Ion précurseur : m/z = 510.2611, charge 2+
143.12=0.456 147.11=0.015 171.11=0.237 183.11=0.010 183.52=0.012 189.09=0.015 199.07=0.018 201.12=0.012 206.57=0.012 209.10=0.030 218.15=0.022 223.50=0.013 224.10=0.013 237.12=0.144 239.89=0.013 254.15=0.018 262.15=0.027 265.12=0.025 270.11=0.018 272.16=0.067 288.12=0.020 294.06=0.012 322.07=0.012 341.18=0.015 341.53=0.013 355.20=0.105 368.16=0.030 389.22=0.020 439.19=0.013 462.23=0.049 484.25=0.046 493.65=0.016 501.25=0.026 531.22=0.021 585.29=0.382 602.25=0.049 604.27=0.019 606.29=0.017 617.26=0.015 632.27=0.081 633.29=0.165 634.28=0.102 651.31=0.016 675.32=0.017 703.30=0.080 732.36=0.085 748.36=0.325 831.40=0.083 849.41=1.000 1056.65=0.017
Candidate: AVTYTEHAK [99%]
Mods: none
Formula: C45H70N12O15
Calculated monoisotopic mass: 1018.5084 Da
Mass error: -0.7 ppm
Explained intensity: 76%
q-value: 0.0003
Source protein: Histone H4 (H4C1, P62805)
Specificity: one end was not made by the enzyme
Stretches of unproven order: A1-V2
Fragment annotation: 147.11 y1, 218.15 y2, 355.20 y3, 484.25 y4, 585.29 y5, 748.36 y6, 849.41 y7, 171.11 b2, 272.16 b3, 201.12 y2-NH3, 831.40 y7-H2O, 254.15 b3-H2O, 143.12 a2, 501.25 precursor-H2O++, 209.10 int HA, 237.12 int TY-CO, 265.12 int TY, 368.16 int TEH, 439.19 int TEHA, 531.22 int YTEH

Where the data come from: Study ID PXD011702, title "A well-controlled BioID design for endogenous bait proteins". The analysed material came from Homo sapiens. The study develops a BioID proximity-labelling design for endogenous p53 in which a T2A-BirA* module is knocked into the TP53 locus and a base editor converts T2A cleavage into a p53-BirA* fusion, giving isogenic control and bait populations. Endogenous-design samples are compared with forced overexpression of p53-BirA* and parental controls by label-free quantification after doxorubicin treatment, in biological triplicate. Digestion was done with trypsin. The spectra were recorded on Q Exactive. Fragment m/z values are singly charged equivalents where a charge could be assigned, and as recorded otherwise.